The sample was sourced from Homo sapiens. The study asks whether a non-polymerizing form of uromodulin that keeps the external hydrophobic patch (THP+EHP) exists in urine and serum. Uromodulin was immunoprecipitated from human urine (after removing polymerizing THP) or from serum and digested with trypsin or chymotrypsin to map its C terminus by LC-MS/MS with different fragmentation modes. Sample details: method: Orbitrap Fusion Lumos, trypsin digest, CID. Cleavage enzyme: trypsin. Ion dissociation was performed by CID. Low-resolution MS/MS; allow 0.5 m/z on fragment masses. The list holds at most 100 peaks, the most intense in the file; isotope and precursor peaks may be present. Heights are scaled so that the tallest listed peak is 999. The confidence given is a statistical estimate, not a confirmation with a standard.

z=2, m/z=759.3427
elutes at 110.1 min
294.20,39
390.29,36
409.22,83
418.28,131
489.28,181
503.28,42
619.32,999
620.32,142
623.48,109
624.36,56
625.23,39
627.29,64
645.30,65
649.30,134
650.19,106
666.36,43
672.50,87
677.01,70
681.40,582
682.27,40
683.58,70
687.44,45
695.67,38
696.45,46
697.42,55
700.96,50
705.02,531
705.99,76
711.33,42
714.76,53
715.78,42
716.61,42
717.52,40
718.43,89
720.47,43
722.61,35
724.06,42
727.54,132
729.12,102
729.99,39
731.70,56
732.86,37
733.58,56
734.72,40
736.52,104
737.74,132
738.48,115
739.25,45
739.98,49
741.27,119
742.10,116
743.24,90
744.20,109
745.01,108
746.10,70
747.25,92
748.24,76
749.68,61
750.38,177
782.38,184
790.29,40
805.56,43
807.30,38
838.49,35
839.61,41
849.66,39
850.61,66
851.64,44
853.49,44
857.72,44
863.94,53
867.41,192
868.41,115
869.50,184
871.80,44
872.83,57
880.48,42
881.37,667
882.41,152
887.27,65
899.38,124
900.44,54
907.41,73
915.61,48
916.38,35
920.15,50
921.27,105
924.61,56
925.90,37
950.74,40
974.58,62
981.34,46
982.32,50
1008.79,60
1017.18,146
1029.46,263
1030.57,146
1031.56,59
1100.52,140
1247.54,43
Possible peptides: {"[+43.0058]-INFAC[+57.0215]SYPLDM[+15.9949]K": "90%"}
Modifications: carbamylation on the N-terminus, carbamidomethylation on C5 and oxidation on M11
Calculated monoisotopic mass: 1516.6690 Da
Error: +1.2 ppm
Bonds covered: 9 of 11
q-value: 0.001
Protein match: Uromodulin (UMOD, P07911)
Species: Homo sapiens
Order not shown by the fragments: P8-L9, M11-K12
Assigned peaks:
619.32	y5
881.37	b7-H2O
681.40	y11^2+
1029.46	y8
782.38	y6
869.50	y7
489.28	b4
750.38	precursor-H2O^2+
1030.57	y8 isotope
620.32	y5 isotope
1100.52	y9
649.30	b5
418.28	b3
899.38	b7
672.50	y11-H2O^2+
409.22	y3
900.44	b7 isotope
1247.54	y10
294.20	y2
390.29	a3